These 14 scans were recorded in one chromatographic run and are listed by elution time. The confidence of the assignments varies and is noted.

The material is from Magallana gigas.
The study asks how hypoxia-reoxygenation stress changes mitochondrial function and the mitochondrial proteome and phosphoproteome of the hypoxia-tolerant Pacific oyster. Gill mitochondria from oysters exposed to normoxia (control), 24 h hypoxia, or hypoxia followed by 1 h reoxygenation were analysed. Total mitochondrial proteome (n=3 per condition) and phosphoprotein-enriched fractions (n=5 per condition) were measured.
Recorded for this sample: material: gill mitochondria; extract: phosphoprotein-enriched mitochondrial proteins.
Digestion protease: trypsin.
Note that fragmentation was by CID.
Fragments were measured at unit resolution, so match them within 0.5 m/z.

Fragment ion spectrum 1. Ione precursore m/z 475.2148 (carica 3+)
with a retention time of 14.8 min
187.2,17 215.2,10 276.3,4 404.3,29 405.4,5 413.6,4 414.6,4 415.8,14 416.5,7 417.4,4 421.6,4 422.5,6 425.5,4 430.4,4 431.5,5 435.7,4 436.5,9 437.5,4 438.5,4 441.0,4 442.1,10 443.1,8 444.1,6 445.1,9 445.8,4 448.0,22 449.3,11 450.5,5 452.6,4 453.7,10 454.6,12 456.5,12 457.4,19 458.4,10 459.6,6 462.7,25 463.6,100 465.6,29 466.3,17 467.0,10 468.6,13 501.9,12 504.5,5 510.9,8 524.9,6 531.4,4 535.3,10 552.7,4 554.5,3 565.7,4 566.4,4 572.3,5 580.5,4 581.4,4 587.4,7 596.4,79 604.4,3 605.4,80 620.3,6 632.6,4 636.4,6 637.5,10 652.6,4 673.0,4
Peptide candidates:
  TLSHSDM[+15.9949]TMQTR (firm, 98%)
Chemical formula: C55H94N18O22S2
Bond coverage: 5 of 11
What each peak is: y10++ 605.4; y10-H2O++ 596.4; y3 404.3; a2 187.2; b9-H2O++ 501.9; b2 215.2; y4 535.3; b8-H2O++ 436.5; b9++ 510.9; y5 636.4; y3 M+1 405.4; y2 276.3

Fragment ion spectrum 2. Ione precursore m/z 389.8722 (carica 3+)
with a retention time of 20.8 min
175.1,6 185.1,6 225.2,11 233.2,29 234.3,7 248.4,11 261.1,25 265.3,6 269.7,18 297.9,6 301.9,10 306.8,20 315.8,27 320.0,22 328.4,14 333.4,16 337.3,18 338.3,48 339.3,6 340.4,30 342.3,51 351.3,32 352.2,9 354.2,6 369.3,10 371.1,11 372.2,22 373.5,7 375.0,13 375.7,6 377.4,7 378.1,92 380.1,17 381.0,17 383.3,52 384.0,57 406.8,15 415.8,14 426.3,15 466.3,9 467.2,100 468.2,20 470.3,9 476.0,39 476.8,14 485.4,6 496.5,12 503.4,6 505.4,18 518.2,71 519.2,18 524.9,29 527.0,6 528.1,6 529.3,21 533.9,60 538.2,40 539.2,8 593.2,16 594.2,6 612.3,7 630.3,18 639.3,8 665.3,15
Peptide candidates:
  TGKLETAEYR (firm, 99%)
Chemical formula: C50H82N14O18
Bond coverage: 7 of 9
What each peak is: y3 467.2; y9++ 533.9; precursor-H2O+++ 384.0; b7-H2O++ 342.3; y2 338.3; y4 538.2; b7++ 351.3; b6++ 315.8; a4 372.2; b5 529.3; b6-H2O++ 306.8; y3 M+1 468.2; y4++ 269.7; y8++ 505.4; b6 630.3; b8-H2O++ 406.8; b8++ 415.8; y4 M+1 539.2; y5 639.3; b6-H2O 612.3; y1 175.1; b5++ 265.3; y6-H2O++ 375.7

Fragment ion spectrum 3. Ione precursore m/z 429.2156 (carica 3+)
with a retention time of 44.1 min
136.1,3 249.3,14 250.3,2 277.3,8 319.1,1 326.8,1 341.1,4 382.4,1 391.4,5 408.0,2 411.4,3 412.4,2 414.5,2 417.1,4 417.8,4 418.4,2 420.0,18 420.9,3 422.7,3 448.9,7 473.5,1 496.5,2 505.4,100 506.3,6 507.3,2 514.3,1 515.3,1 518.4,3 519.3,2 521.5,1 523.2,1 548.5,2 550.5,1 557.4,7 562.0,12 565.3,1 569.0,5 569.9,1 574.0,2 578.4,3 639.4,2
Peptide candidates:
  YLIDEETM[+15.9949]KK (firm, 99%)
Chemical formula: C56H92N12O20S
Bond coverage: 3 of 9
What each peak is: b4 or y8++ 505.4; a2 249.3; b2 277.3; y7++ 448.9; y6++ 391.4

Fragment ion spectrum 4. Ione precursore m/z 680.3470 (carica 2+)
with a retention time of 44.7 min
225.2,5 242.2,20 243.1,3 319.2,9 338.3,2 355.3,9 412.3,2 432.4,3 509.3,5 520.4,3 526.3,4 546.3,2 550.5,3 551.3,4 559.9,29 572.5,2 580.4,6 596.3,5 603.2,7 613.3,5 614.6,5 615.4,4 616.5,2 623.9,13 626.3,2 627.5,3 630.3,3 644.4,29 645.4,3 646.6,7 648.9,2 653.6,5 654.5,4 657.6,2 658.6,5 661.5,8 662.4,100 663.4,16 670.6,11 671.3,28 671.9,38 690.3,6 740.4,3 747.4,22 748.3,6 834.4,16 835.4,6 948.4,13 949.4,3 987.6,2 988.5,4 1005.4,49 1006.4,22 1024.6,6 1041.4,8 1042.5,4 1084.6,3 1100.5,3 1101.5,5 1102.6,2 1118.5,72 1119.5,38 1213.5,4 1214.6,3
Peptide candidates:
  IQIGNSGSGNIGDK (firm, 99%)
Chemical formula: C55H94N18O22
Bond coverage: 11 of 13
What each peak is: y12 1118.5; y11 1005.4; y12 M+1 1119.5; y12++ 559.9; precursor-H2O++ 671.3; y11 M+1 1006.4; y8 747.4; b2 242.2; y9 834.4; y13++ 623.9; y10 948.4; b3 355.3; y3 319.2; b11 1041.4; y6 603.2; y8 M+1 748.3; b11-NH3 1024.6; y9 M+1 835.4; y7 690.3; b6-NH3 596.3; y12-NH3 1101.5; b6 613.3; b2-NH3 225.2; b5-NH3 509.3; b13 1213.5; b11 M+1 1042.5; b5 526.3; y12-H2O 1100.5; y10 M+1 949.4; b8-NH3 740.4; b13 M+1 1214.6; y12-NH3 M+1 1102.6; b3-NH3 338.3; y5 546.3; b4 412.3

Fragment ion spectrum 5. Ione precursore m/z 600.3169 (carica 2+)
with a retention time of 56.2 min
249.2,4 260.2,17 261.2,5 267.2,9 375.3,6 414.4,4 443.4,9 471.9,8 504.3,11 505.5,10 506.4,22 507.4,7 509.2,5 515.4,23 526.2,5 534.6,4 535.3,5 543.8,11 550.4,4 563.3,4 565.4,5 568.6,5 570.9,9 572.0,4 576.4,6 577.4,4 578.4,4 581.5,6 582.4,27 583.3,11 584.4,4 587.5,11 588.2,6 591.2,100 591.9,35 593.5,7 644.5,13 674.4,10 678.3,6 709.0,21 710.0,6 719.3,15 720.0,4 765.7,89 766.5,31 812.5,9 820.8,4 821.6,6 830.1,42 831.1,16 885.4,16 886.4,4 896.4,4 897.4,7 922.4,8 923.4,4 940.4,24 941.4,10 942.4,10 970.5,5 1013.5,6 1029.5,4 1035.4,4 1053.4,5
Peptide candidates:
  LGSGPNGIEDIK (firm, 99%)
Chemical formula: C51H86N14O19
Bond coverage: 9 of 11
What each peak is: precursor-H2O++ 591.2; b10 940.4; y10++ 515.4; y10-H2O++ 506.4; y2 260.2; y8 885.4; y4 504.3; y11++ 543.8; b10 M+1 941.4; y9 942.4; y6 674.4; y8++ 443.4; y9++ 471.9; b10-H2O 922.4; y3 375.3; b8-H2O 678.3; b11 1053.4; b6 526.2; b6-NH3 509.2; y10 1029.5; b11-H2O 1035.4; y8 M+1 886.4

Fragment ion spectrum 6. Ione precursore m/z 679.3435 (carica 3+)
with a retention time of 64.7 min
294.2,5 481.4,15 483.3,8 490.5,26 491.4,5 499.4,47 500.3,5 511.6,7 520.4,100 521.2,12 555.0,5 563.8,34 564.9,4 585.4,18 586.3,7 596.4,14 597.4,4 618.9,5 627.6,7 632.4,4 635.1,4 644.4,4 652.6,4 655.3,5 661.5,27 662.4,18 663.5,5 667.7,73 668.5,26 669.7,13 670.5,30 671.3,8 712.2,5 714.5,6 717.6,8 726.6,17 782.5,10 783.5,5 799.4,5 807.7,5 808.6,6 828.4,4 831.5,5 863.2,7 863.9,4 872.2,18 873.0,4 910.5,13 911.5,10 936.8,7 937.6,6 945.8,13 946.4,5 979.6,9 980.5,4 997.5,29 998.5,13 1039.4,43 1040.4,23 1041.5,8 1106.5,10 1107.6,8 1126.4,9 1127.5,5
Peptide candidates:
  RVQVLADQSPNNEYQFK (firm, 99%)
Chemical formula: C89H138N26O29
Bond coverage: 11 of 16
What each peak is: y8++ 520.4; b6 667.7; b9++ 499.4; y8 1039.4; y9++ 563.8; b9 997.5; b9-H2O++ 490.5; y8 M+1 1040.4; y4 585.4; b15++ 872.2; b13++ 726.6; b5 596.4; b8 910.5; b9 M+1 998.5; b16++ 945.8; b8 M+1 911.5; b7 782.5; y9 1126.4; b9-H2O 979.6; b4 483.3; y4 M+1 586.3; y5 714.5; y2 294.2; y9 M+1 1127.5; b7 M+1 783.5; y6 828.4; b5 M+1 597.4; b9-H2O M+1 980.5

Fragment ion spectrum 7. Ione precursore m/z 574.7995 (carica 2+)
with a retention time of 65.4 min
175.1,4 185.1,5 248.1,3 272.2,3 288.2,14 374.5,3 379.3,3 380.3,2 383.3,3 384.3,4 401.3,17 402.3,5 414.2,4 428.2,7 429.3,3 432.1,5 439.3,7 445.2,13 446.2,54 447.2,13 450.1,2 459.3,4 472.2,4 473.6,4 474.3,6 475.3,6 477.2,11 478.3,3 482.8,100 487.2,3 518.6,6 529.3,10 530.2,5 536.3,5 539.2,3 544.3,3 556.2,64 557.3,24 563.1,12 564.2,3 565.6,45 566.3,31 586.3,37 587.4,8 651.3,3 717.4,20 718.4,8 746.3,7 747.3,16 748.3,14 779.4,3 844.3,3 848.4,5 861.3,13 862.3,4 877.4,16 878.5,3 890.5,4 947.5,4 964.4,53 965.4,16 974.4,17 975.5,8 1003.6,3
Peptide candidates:
  AISC[+57.0215]MGQIIR (firm, 99%)
Chemical formula: C47H85N15O14S2
Bond coverage: 9 of 9
What each peak is: y8++ 482.8; y8 964.4; precursor-H2O++ 565.6; y5 586.3; y6 717.4; b9 974.4; y3 401.3; y8 M+1 965.4; y7 877.4; y2 288.2; b7 748.3; b8 861.3; b5 563.1; y4 529.3; y5 M+1 587.4; b9 M+1 975.5; y6 M+1 718.4; y7++ 439.3; y3 M+1 402.3; b2 185.1; b4 432.1; y4 M+1 530.2; y1 175.1; b8 M+1 862.3; y8-NH3 947.5; y3-NH3 384.3; b4-H2O 414.2; b5 M+1 564.2; y7 M+1 878.5; b8-NH3 844.3; y3-H2O 383.3; y9++ 539.2; b3 272.2

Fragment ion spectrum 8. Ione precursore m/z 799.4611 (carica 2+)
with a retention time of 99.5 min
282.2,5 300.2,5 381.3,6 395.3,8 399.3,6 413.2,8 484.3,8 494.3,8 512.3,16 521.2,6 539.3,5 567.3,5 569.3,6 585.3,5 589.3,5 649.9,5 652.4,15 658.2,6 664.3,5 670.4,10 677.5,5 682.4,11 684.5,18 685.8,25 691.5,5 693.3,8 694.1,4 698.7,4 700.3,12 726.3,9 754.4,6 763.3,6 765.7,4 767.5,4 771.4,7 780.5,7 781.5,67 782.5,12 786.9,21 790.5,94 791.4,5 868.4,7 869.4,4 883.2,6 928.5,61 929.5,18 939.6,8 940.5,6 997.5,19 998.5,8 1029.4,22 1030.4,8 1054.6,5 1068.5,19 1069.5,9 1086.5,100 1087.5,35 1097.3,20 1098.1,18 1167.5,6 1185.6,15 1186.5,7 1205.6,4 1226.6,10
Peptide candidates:
  VLSLVGTPNQTLLDK (firm, 99%)
Chemical formula: C71H124N18O23
Bond coverage: 8 of 14
What each peak is: y10 1086.5; precursor-H2O++ 790.5; y8 928.5; y10 M+1 1087.5; y9 1029.4; y10-H2O 1068.5; y13-H2O++ 684.5; y8 M+1 929.5; b5 512.3; y11 1185.6; b7-H2O 652.4; y6-NH3 700.3; b7 670.4; y9 M+1 1030.4; b4-H2O 395.3; b5-H2O 494.3; y13++ 693.3; b4 413.2; a5 484.3; y11 M+1 1186.5; y11-H2O 1167.5; b6 569.3; y12++ 649.9; b3 300.2; b3-H2O 282.2; y5 589.3; b12-H2O 1205.6; b8 767.5

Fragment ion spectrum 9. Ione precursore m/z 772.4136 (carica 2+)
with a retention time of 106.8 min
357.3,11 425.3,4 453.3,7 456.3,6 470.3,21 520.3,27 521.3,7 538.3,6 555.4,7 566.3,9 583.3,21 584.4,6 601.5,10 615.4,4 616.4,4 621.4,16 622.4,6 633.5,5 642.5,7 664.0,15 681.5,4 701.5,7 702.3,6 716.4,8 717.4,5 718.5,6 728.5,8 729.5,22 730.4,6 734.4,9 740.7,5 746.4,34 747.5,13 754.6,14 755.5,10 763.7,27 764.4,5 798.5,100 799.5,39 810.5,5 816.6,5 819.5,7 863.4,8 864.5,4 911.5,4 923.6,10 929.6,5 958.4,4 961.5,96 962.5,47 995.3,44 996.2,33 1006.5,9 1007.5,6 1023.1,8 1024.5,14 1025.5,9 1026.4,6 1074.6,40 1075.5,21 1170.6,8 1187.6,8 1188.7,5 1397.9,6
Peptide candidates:
  LNEILYPYYTVR (firm, 99%)
Chemical formula: C74H110N16O20
Bond coverage: 6 of 11
What each peak is: y6 798.5; y7 961.5; y7 M+1 962.5; y8 1074.6; y6 M+1 799.5; b6 746.4; precursor-H2O++ 763.7; y4-H2O 520.3; b6-NH3 729.5; b5 583.3; b4 470.3; y8 M+1 1075.5; b6 M+1 747.5; b3 or y3-H2O 357.3; b8 1006.5; b5-NH3 566.3; y9-NH3 1170.6; b6-H2O 728.5; y9 1187.6; y5 701.5; b4-NH3 453.3; a5 555.4; b6-NH3 M+1 730.4; b8 M+1 1007.5; a6 718.5; b5 M+1 584.4; y4 538.3; y9 M+1 1188.7

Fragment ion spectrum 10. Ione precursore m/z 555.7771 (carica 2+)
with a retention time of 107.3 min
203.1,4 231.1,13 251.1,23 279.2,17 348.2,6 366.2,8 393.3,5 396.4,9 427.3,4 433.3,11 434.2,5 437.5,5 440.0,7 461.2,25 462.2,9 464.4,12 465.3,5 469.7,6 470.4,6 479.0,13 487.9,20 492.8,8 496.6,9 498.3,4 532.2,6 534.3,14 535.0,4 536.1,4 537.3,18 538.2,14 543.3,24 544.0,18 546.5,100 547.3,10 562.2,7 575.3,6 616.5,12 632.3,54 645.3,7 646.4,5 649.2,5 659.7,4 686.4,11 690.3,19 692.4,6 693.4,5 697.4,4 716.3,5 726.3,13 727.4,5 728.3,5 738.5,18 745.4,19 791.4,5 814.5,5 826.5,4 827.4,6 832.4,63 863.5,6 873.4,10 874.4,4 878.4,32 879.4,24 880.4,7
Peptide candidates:
  DYSIGLWEK (firm, 99%)
Chemical formula: C52H75N11O16
Bond coverage: 6 of 8
What each peak is: precursor-H2O++ 546.5; y7 832.4; y5 632.3; b4-H2O 461.2; a2 251.1; y6 745.4; b2 279.2; y3 462.2; b3 366.2; b3-H2O 348.2; y4 575.3; y6-NH3 728.3; b6 649.2; y8++ 498.3

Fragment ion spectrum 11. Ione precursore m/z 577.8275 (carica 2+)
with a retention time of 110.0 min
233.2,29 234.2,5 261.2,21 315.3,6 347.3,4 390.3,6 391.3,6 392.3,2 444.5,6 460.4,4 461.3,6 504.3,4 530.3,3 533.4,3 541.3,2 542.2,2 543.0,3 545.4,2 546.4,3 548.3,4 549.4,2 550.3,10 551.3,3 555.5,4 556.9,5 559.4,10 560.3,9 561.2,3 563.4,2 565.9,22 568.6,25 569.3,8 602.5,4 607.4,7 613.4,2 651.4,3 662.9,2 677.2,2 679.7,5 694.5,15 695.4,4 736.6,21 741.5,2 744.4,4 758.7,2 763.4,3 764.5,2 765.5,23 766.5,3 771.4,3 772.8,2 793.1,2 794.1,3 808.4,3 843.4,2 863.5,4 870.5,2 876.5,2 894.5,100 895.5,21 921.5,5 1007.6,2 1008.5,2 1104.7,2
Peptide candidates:
  FIEASFLLSK (firm, 99%)
Chemical formula: C56H87N11O15
Bond coverage: 9 of 9
What each peak is: y8 894.5; a2 233.2; precursor-H2O++ 568.6; y7 765.5; b2 261.2; y8 M+1 895.5; y6 694.5; y5 607.4; b3 390.3; b4 461.3; y2 234.2; b8 921.5; y3 347.3; y4 460.4; b5 548.3; y9++ 504.3; y7 M+1 766.5; b7 808.4; b5-H2O 530.3; y8-H2O 876.5; b9 1008.5; y9 1007.6

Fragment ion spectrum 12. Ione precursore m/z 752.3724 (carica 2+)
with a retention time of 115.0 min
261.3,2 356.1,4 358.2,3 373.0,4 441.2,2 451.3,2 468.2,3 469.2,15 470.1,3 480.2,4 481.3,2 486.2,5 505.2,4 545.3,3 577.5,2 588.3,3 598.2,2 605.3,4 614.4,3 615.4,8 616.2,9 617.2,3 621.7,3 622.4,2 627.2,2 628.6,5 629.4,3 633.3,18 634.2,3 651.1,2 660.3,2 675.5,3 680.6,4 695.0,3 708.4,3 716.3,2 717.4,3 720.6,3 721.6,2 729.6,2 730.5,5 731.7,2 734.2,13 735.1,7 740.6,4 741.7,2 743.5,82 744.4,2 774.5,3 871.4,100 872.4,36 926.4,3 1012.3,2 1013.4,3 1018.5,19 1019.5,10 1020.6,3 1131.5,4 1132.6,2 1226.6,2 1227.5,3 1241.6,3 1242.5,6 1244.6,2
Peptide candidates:
  QDELFPGGDLGDLK (firm, 99%)
Chemical formula: C66H102N16O24
Bond coverage: 8 of 13
What each peak is: y9 871.4; precursor-H2O++ 743.5; y9 M+1 872.4; y10 1018.5; b5 633.3; b4-NH3 469.2; y10 M+1 1019.5; b5-NH3 616.2; b5-H2O 615.4; y12-H2O 1242.5; b4 486.2; a5 605.3; b3-NH3 356.1; b3 373.0; y11 1131.5; y3-NH3 358.2; y8 774.5; b5 M+1 634.2; b5-NH3 M+1 617.2; y5 545.3; b4-H2O 468.2; y7 717.4; b4-NH3 M+1 470.1; b12-NH3 1227.5; y11 M+1 1132.6; b12 1244.6; y6 660.3; b12-H2O 1226.6

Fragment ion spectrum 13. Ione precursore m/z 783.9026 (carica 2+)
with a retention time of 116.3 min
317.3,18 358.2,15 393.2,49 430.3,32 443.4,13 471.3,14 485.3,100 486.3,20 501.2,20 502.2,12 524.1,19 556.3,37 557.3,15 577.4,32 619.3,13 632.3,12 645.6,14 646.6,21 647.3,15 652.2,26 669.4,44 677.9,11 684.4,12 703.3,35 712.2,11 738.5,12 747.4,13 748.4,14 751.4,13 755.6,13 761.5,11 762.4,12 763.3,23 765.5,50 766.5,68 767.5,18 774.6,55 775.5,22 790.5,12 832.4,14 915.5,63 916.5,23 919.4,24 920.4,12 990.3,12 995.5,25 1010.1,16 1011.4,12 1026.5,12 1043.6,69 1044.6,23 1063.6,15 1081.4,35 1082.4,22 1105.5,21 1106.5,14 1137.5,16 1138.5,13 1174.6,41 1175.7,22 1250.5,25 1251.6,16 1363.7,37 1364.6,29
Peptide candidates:
  NDYMQQPIFIIGK (firm, 99%)
Chemical formula: C72H111N17O20S
Bond coverage: 8 of 12
What each peak is: y9 1043.6; y8 915.5; precursor-H2O++ 774.6; b3 393.2; y11++ 669.4; y10 1174.6; b11 1363.7; y4 430.3; y5 577.4; b11 M+1 1364.6; b5 652.2; b10 1250.5; y9 M+1 1044.6; y8 M+1 916.5; b6-NH3 763.3; y10 M+1 1175.7; b4 524.1; y3 317.3; b9 1137.5; b10 M+1 1251.6; b9 M+1 1138.5; b8 990.3

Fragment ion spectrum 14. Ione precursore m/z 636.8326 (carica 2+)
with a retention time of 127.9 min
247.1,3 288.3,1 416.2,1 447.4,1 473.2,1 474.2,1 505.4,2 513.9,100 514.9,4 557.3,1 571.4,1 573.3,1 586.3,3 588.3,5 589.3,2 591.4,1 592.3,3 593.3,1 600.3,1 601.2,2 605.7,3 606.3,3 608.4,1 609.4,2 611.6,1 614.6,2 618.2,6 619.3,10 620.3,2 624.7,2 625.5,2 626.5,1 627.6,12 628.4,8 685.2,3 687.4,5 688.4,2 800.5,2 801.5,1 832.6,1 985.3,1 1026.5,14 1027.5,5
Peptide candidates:
  DM[+15.9949]IPDVLNALR (fair, 75%)
  DMIP[+15.9949]DVLNALR (speculative, 15%)
What each peak is (top candidate): precursor-H2O++ 627.6; b6 687.4; b5 588.3; y5 586.3; b6 M+1 688.4; b5 M+1 589.3